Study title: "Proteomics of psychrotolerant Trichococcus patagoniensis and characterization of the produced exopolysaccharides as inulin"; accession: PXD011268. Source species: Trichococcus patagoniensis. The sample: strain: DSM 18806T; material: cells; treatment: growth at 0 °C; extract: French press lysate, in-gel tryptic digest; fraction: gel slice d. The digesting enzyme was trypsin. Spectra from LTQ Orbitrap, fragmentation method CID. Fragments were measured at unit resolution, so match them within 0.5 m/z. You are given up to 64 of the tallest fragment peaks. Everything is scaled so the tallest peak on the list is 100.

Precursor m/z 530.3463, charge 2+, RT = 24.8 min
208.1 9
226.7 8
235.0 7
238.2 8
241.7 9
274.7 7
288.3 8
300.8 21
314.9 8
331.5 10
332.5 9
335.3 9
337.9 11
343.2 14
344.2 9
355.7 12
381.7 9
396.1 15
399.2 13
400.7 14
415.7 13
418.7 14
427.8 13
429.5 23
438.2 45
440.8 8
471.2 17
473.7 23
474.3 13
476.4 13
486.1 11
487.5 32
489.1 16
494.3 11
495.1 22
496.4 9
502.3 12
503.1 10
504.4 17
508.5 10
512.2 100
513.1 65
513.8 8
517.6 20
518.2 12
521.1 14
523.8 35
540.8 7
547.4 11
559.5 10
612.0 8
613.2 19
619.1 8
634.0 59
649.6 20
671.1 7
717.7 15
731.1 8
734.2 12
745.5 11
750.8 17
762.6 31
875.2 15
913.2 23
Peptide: LAIKSVLSTK [very high, 99%]
Mods: none | Molecular formula: C48H90N12O14 | Calculated monoisotopic mass: 1058.6699 Da | Precursor error: +7.6 ppm | Bond coverage: 6 of 9 | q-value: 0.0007 | Organism: Trichococcus patagoniensis | Observed mass: 1058.678 Da | Residues the ladder does not order: S5-V6, L7-T9
Fragment ions: 634.0 -> y6, 762.6 -> y7, 381.7 -> y7^2+, 875.2 -> y8, 438.2 -> y8^2+, 473.7 -> y9^2+, 612.0 -> b6, 913.2 -> b9, 495.1 -> b5-H2O, 521.1 -> p-H2O^2+